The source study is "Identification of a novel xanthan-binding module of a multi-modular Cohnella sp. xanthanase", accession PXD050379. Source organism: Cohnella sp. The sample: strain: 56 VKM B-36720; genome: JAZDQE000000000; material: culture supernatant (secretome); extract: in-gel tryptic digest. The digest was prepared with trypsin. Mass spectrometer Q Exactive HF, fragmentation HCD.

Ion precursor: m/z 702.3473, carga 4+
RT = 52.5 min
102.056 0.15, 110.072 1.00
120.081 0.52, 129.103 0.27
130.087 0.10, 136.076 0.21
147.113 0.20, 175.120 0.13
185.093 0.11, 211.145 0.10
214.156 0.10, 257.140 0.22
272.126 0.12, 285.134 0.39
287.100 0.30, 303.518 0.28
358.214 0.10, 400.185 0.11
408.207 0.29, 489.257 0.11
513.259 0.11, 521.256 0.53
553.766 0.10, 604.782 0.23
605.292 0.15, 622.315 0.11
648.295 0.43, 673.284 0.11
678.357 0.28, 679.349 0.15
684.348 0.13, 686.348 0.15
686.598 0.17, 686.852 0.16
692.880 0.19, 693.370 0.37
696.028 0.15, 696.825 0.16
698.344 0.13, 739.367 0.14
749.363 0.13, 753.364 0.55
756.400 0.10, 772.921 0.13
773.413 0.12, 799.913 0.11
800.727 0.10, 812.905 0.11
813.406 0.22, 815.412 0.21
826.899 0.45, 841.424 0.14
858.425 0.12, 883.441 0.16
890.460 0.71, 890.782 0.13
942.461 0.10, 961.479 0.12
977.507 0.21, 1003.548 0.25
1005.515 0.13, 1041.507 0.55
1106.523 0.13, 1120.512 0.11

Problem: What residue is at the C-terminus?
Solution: K, lysine.

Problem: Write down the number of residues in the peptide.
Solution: Residue count: 24.

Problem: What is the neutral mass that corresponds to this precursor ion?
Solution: Using (m/z − 1.00728) × 4, the mass is 2805.360 Da.

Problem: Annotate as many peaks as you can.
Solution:
147.11  y1
678.36  y6
815.41  y7
408.21  y7^2
1041.51  y9
521.26  y9^2
756.40  y13^2
799.91  y14^2
622.32  y16^3
961.48  y17^2
841.42  y22^3
285.13  b2
673.28  b5
942.46  b8
604.78  b10^2
648.30  b11^2
696.83  b12^2
753.36  b13^2
826.90  b14^2
883.44  b15^2
800.73  b21^3
129.10  y1-H2O
130.09  y1-NH3
977.51  y9-CH4SO
489.26  y9-CH4SO^2
257.14  a2
686.35  prec-CH4SO^4
185.09  internal-SP
211.15  internal-PI
272.13  internal-GVD
358.21  internal-PIF
102.06  imm E
110.07  imm H
120.08  imm F
686.60  prec-CH4SO^4+i
686.85  prec-CH4SO^4+2i

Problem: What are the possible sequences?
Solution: HFVEC(cam)VLGHESPIFLPEHGVDM(ox)IK (high)

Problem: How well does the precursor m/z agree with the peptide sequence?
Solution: The theoretical value, m/z 702.3477, yields a relative error of -0.6 ppm.

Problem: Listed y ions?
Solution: y1, y6, y7, y9, y13, y14, y16, y17 and y22.

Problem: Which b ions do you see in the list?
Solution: b2, b5, b8, b10, b11, b12, b13, b14, b15 and b21.